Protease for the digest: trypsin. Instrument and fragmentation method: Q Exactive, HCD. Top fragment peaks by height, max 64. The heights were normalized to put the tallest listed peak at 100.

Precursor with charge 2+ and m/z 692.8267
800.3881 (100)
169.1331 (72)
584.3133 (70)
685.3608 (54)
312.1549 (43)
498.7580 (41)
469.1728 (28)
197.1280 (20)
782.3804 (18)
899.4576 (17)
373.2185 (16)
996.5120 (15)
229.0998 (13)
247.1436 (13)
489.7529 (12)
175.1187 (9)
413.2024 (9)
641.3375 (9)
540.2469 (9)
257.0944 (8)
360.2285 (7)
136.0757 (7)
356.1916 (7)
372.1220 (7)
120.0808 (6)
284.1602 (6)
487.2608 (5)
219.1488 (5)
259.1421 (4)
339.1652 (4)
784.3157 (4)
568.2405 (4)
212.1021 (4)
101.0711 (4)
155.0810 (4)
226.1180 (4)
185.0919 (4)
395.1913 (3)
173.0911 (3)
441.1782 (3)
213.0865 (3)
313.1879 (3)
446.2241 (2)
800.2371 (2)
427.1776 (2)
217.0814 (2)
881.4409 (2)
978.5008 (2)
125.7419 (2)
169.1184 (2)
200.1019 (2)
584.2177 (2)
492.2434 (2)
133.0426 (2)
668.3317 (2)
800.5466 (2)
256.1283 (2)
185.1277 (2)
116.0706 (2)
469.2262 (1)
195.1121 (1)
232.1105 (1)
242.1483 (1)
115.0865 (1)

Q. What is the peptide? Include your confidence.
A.
  C[+57.0215]LDPVDTPNPTR - near certain

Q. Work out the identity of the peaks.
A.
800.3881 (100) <y7>
169.1331 (72) <internal PV-CO>
584.3133 (70) <y5>
685.3608 (54) <y6>
312.1549 (43) <internal DPV>
498.7580 (41) <y9^2>
469.1728 (28) <?>
197.1280 (20) <internal PV>
782.3804 (18) <y7-H2O>
899.4576 (17) <y8>
373.2185 (16) <y3>
996.5120 (15) <y9>
229.0998 (13) <?>
247.1436 (13) <?>
489.7529 (12) <y9-H2O^2>
175.1187 (9) <y1>
413.2024 (9) <internal PVDT>
641.3375 (9) <?>
540.2469 (9) <?>
257.0944 (8) <?>
360.2285 (7) <?>
136.0757 (7) <?>
356.1916 (7) <y3-NH3>
372.1220 (7) <?>
120.0808 (6) <?>
284.1602 (6) <?>
487.2608 (5) <y4>
219.1488 (5) <?>
259.1421 (4) <y2-NH3>
339.1652 (4) <?>
784.3157 (4) <?>
568.2405 (4) <?>
212.1021 (4) <internal PN>
101.0711 (4) <?>
155.0810 (4) <?>
226.1180 (4) <?>
185.0919 (4) <internal DP-CO>
395.1913 (3) <?>
173.0911 (3) <?>
441.1782 (3) <?>
213.0865 (3) <internal DP>
313.1879 (3) <?>
446.2241 (2) <?>
800.2371 (2) <?>
427.1776 (2) <?>
217.0814 (2) <internal DT>
881.4409 (2) <y8-H2O>
978.5008 (2) <y9-H2O>
125.7419 (2) <?>
169.1184 (2) <?>
200.1019 (2) <?>
584.2177 (2) <?>
492.2434 (2) <?>
133.0426 (2) <a1>
668.3317 (2) <y6-NH3>
800.5466 (2) <?>
256.1283 (2) <?>
185.1277 (2) <?>
116.0706 (2) <?>
469.2262 (1) <?>
195.1121 (1) <?>
232.1105 (1) <?>
242.1483 (1) <?>
115.0865 (1) <?>